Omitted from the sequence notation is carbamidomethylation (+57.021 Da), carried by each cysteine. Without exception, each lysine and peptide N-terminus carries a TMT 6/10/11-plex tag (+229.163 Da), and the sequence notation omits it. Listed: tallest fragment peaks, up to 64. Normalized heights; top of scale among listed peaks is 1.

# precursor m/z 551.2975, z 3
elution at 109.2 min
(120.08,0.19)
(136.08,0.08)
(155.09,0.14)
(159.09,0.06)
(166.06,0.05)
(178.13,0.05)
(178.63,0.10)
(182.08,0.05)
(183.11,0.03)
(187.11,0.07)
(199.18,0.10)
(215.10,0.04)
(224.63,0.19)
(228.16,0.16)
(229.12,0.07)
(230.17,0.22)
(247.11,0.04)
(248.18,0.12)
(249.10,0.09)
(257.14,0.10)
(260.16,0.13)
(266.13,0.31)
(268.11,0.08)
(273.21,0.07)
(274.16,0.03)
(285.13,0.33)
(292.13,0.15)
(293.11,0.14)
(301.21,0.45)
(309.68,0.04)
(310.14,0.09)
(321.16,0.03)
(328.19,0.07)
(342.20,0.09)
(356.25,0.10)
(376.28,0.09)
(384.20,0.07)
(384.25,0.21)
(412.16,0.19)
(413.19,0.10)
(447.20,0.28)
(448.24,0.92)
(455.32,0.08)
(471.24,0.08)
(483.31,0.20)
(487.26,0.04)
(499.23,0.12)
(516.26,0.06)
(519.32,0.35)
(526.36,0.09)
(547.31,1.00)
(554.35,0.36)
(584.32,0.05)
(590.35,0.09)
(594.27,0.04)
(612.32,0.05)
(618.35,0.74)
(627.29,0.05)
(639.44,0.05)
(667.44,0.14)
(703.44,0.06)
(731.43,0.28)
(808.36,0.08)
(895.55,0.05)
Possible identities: {"AM(+15.99)VALIDVFHQY": "99%"}
Molecular formula: C74[13C]4H119N16[15N]O20S
Bonds covered: 10 of 11
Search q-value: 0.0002
Fragment ions: immonium F (120.08), immonium Y (136.08), y(1) (182.08), DV-CO internal (187.11), DV internal (215.10), ID internal (229.12), intact tag (230.17), FH-CO internal (257.14), HQ internal (266.13), a(1) (273.21), FH internal (285.13), y(2)-H2O (292.13), y(2)-NH3 (293.11), b(1) (301.21), y(2) (310.14), IDV internal (328.19), LID internal (342.20), VFH internal (384.20), b(2)-CH4SO (384.25), FHQ internal (413.19), y(3) (447.20), b(2) (448.24), b(3)-CH4SO (483.31), DVFH internal (499.23), a(3) (519.32), b(3) (547.31), b(4)-CH4SO (554.35), a(4) (590.35), y(4) (594.27), b(4) (618.35), b(5)-CH4SO (667.44), a(5) (703.44), b(5) (731.43), y(6) (808.36), b(7)-CH4SO (895.55)

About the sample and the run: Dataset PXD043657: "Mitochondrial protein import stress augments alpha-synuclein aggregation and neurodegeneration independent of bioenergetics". This sample is of Mus musculus origin. Mouse model of Parkinson disease expressing A53T alpha-synuclein was compared with the same model carrying a mild mitochondrial protein import clogger (Ant1 mutant). Detergent-insoluble fractions of spinal cord were analysed by TMT proteomics to find co-aggregating mitochondrial proteins. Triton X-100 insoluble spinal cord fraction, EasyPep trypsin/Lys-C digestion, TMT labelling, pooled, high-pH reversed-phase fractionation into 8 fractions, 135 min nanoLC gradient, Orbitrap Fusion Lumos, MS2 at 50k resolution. Sample conditions: material: spinal cord, Triton X-100 insoluble fraction; extract: 0.5% Triton X-100 insoluble fraction. Protein digestion was performed with trypsin. The instrument used was Orbitrap Fusion Lumos.